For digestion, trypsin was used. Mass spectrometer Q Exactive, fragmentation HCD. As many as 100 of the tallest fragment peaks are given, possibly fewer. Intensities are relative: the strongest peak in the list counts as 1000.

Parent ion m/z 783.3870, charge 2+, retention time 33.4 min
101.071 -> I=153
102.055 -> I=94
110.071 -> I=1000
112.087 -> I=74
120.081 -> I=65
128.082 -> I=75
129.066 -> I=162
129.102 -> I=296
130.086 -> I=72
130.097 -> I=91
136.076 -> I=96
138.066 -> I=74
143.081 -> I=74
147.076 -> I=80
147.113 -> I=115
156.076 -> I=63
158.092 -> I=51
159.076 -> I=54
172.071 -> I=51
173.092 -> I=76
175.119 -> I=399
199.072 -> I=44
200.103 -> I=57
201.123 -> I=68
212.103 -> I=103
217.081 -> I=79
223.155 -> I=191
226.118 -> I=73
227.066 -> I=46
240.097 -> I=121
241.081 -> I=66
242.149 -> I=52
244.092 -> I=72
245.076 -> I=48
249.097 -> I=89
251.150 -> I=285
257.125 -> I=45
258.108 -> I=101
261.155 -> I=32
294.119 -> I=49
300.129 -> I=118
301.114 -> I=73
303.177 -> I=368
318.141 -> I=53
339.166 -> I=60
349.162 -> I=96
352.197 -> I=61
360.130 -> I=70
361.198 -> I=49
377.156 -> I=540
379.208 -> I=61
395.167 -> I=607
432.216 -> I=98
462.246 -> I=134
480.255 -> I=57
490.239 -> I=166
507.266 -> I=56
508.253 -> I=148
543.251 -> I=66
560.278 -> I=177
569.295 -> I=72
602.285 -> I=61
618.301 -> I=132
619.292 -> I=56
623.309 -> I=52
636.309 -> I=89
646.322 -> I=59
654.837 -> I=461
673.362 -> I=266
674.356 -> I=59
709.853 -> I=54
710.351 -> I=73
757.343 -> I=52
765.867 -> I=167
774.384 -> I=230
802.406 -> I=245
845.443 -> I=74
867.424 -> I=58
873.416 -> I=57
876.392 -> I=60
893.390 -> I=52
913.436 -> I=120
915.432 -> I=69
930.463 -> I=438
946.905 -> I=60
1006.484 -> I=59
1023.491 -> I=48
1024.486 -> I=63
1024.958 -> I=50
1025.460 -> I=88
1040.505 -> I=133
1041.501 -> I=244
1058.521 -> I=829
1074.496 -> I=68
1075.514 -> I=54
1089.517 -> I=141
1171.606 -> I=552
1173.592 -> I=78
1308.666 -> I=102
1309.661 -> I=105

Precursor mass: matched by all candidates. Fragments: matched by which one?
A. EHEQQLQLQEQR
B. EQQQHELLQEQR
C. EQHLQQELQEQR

Answer C: EQHLQQELQEQR. The counts of b and y ions that match are 6 for A, 9 for B and 15 for C.

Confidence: 99%
Identified fragments: immonium Q 101.07; a1 102.06; immonium H 110.07; immonium R-NH3 112.09; y1-NH3 158.09; y1 175.12; HL-CO internal 223.16; b2-H2O 240.10; b2-NH3 241.08; LQ internal 242.15; HL internal 251.15; QQ internal 257.13; b2 258.11; y2 303.18; b3-H2O 377.16; QHL internal 379.21; b3 395.17; y3 432.22; a4 480.26; b4-H2O 490.24; QHLQ internal 507.27; b4 508.25; y4-NH3 543.25; y4 560.28; b5-H2O 618.30; b5 636.31; y10-NH3²⁺ 646.32; y10²⁺ 654.84; y5 673.36; y11-H2O²⁺ 709.85; y11-NH3²⁺ 710.35; precursor-H2O²⁺ 774.38; y6 802.41; y7-NH3 913.44; y7 930.46; y8-H2O 1040.51; y8-NH3 1041.50; y8 1058.52; y9 1171.61; y10 1308.67; y10 iso1 1309.66